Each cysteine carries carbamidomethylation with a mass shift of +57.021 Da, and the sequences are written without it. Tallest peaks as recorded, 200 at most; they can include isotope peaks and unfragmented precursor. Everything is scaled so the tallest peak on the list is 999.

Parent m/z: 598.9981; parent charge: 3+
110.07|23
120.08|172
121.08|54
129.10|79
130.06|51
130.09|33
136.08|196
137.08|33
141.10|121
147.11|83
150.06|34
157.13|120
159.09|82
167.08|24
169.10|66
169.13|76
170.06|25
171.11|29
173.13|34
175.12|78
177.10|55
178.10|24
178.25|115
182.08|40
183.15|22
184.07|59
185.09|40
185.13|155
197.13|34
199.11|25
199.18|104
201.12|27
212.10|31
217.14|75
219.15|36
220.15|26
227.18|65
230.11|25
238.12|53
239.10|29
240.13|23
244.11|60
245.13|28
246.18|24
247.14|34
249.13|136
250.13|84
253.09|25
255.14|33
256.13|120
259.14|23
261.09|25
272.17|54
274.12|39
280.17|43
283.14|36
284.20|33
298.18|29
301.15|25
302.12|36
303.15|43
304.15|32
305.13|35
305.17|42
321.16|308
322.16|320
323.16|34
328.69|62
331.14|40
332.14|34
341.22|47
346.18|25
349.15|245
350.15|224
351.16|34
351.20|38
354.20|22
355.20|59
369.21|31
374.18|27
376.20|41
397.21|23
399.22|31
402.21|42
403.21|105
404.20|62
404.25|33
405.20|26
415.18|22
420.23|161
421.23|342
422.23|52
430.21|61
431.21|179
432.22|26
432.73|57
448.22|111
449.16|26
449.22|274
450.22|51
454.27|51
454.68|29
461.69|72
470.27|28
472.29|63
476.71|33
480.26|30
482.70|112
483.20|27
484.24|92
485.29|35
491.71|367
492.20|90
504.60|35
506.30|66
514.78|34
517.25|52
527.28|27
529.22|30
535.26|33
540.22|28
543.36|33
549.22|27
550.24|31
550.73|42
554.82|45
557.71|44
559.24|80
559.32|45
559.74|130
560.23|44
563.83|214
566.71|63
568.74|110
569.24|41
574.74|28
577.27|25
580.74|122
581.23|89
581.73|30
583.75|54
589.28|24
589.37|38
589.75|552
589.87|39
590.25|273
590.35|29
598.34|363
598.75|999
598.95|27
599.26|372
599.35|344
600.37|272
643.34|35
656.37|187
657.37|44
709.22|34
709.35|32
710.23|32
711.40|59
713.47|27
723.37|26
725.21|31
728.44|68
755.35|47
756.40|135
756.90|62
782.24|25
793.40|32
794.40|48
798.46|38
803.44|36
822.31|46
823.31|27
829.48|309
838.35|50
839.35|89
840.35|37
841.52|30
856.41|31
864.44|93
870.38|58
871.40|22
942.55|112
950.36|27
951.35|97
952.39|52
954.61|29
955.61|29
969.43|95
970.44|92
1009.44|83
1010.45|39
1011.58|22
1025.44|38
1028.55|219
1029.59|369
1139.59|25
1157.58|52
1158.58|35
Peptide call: ALVPEKEPQFPSVTPR, 90%
PTMs: none
Calculated mass: 1793.9676 Da
Precursor mass error: +2.7 ppm
Bond coverage: 10 of 15
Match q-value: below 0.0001
Precursor neutral mass: 1793.972 Da
Residues whose order the peaks leave open: A1-L2, P4-E5, K6-E7, P8-Q9, V13-T14
Explained peaks: y1 175.12 | y2 272.17 | y4 472.29 | y5 559.32 | y5²⁺ 280.17 | y6 656.37 | y6²⁺ 328.69 | y7 803.44 | y9 1028.55 | y9²⁺ 514.78 | y11²⁺ 643.34 | y13²⁺ 756.40 | y13³⁺ 504.60 | b2 185.13 | b3 284.20 | y2-NH3 255.14 | a2 157.13 | imm F 120.08 | y6+i 657.37 | y13²⁺+i 756.90

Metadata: Organism(s): Moorella thermoacetica ATCC 39073. Recorded for this sample: strain: ATCC 39073. Digestion of the proteins employed trypsin. Mass spectrometer Orbitrap Fusion Lumos, fragmentation HCD.